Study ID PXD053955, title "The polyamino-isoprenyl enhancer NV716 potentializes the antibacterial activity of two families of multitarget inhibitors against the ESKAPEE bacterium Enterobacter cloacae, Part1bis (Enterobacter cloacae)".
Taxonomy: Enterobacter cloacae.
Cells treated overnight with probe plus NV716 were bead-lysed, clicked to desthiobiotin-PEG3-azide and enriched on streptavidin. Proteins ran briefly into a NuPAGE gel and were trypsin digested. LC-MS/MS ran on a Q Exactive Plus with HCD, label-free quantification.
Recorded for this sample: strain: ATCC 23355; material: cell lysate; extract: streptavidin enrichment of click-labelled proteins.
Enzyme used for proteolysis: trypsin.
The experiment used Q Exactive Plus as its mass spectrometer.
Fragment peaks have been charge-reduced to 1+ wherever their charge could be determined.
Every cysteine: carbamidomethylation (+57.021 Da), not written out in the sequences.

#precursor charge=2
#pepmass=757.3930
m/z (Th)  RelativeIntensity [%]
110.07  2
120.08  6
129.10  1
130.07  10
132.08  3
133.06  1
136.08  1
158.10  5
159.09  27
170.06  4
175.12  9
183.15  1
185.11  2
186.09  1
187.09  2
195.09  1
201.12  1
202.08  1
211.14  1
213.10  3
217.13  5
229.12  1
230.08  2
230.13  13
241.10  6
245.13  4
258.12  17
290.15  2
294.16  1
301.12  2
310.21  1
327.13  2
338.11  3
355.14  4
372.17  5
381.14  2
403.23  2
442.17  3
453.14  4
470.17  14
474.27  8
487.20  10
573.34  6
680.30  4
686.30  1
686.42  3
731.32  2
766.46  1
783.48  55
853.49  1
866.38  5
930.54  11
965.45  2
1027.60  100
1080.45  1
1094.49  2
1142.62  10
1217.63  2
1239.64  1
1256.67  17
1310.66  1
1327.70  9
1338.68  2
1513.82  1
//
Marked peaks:
y1	175.12
y2	290.15
y3	403.23
y4	474.27
y5	573.34
y6	686.42
y7	783.48
y8	930.54
y9	1027.60
y10	1142.62
y11	1256.67
y12	1327.70
b2	258.12
b3	372.17
b4	487.20
b6	731.32
y7-NH3	766.46
y11-NH3	1239.64
b3-NH3	355.14
b4-NH3	470.17
a2	230.13
internal PI-CO	183.15
internal AN	186.09
internal LD-CO	201.12
internal ND-CO	202.08
internal PI	211.14
internal PF-CO	217.13
internal LD	229.12
internal ND	230.08
internal PF	245.13
internal AND	301.12
internal PIV	310.21
internal NDP	327.13
immonium F	120.08
immonium W	159.09
Ranking:
1. WANDPFPIVALDR (confidence 0.99)
Theoretical neutral mass: 1512.7725 Da; Cleavages seen: 12 of 12